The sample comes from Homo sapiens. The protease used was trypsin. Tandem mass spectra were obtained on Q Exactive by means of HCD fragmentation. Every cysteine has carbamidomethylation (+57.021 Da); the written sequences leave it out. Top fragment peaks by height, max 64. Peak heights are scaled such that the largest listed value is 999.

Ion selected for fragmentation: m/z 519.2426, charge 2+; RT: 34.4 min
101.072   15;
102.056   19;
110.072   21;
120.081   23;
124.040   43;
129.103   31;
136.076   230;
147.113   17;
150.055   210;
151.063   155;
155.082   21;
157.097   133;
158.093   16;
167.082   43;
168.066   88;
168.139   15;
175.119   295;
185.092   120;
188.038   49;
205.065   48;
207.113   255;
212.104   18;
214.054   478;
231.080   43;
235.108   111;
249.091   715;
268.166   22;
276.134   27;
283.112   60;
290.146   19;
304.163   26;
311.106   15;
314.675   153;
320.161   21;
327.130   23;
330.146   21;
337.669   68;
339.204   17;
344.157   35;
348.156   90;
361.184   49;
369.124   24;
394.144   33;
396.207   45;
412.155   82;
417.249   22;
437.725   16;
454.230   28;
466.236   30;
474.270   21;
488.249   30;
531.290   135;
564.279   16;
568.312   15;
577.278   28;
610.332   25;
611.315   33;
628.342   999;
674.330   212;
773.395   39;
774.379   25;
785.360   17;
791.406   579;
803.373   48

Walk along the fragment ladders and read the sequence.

The precursor ion (m/z 519.2426, charge 2+) has a neutral mass of 1036.471 Da.

Reading from the C-terminal end, the y series starts at water plus a proton (19.018):
y1 175.119: +156.101 = R
y2 304.163: +129.044 = E
y3 417.249: +113.086 = L/I
y4 577.278: +160.029 = C(+57.02)
y5 674.330: +97.052 = P
y6 803.373: +129.043 = E
Delta mass, final y ion to intact peptide (MH+): 234.10 = a gap, perhaps A + Y, or F + S, or H + P

Partial sequence: <gap 234.10>EPCLER. Read L as L or I.

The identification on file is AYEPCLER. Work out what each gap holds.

234.10 = AY (calculated 234.100)
The whole peptide comes to 1036.465 Da, against 1036.471 measured.

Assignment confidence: 0.99
Explained peaks: 175.119 (y1); 304.163 (y2); 417.249 (y3); 577.278 (y4); 674.330 (y5); 337.669 (y5++); 803.373 (y6); 235.108 (b2); 158.093 (y1-NH3); 785.360 (y6-H2O); 207.113 (a2); 102.056 (imm. E); 136.076 (imm. Y)